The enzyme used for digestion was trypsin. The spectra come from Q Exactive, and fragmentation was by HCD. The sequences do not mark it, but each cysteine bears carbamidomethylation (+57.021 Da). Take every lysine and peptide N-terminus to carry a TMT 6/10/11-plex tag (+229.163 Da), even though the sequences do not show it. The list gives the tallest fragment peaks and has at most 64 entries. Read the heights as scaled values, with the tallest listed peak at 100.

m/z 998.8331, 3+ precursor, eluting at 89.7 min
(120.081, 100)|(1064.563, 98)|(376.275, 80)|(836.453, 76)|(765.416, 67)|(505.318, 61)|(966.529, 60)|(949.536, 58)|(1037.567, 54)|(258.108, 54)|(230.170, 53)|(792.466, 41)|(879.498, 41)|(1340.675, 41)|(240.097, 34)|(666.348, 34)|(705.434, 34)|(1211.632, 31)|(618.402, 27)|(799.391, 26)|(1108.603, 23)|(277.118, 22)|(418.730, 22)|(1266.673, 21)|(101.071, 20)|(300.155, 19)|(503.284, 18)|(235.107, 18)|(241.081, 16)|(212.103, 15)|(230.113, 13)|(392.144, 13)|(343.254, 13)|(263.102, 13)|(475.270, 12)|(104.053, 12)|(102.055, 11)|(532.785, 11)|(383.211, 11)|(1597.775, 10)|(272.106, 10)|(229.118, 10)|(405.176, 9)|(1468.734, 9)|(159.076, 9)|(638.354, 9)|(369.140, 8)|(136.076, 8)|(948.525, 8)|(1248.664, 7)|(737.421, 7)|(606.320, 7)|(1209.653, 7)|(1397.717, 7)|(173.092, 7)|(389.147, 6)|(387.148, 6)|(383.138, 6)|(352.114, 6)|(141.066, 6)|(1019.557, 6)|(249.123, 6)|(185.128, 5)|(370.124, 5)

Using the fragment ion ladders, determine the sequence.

At charge 3+, a precursor m/z of 998.8331 gives a neutral mass of 2993.477 Da.

In the y series, reading runs from the C-terminus and begins at water plus a proton (19.018):
y1 376.275: +357.257 = K(+229.16)
y2 505.318: +129.043 = E
y3 618.402: +113.084 = L/I
y4 705.434: +87.032 = S
y5 792.466: +87.032 = S
y6 879.498: +87.032 = S
y7 966.529: +87.031 = S
y8 1037.567: +71.038 = A
y9 1108.603: +71.036 = A
y10 1209.653: +101.050 = T
y11 1266.673: +57.020 = G
y12 1397.717: +131.044 = M
Step from the final y ion to the whole peptide (MH+): 1596.77 = an unread stretch

The b series goes from the N-terminus, and its starting value is a proton (1.007):
b1 343.254: +342.247 = L/I with the terminal +229.16
b2 503.284: +160.030 = C(+57.02)
b3 666.348: +163.064 = Y
b4 765.416: +99.068 = V
b5 836.453: +71.037 = A
b6 949.536: +113.083 = L/I
b7 1064.563: +115.027 = D
b8 1211.632: +147.069 = F
b9 1340.675: +129.043 = E
b10 1468.734: +128.059 = Q
b11 1597.775: +129.041 = E

Sequence matched: LCYVALDFEQEMGTAASSSSLEK (theoretical mass 2993.477 Da). The mass differences alone cannot distinguish L from I.

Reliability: 99%
Marked peaks: 120.081 imm F; 1064.563 b7; 376.275 y1; 836.453 b5; 765.416 b4; 505.318 y2; 966.529 y7; 949.536 b6; 1037.567 y8; 258.108 int. EQ; 230.170 whole tag; 792.466 y5; 879.498 y6; 1340.675 b9; 240.097 int. EQ-H2O; 666.348 b3; 705.434 y4; 1211.632 b8; 618.402 y3; 1108.603 y9; 277.118 int. FE; 1266.673 y11; 101.071 imm Q; 300.155 int. ALD; 503.284 b2; 235.107 int. DF-CO; 212.103 int. GTA-H2O; 230.113 int. GTA; 392.144 int. DFE; 343.254 b1; 263.102 int. DF; 104.053 imm M; 102.055 imm E; 1597.775 b11; 229.118 int. LD; 405.176 int. FEQ; 1468.734 b10; 159.076 int. GT; 638.354 a3; 369.140 int. EQE-H2O; 136.076 imm Y; 948.525 y7-H2O; 1248.664 y11-H2O; 737.421 a4; 1209.653 y10; 1397.717 y12; 173.092 int. TA; 389.147 int. QEM; 387.148 int. EQE; 141.066 int. GT-H2O; 1019.557 y8-H2O; 249.123 int. FE-CO; 185.128 int. AL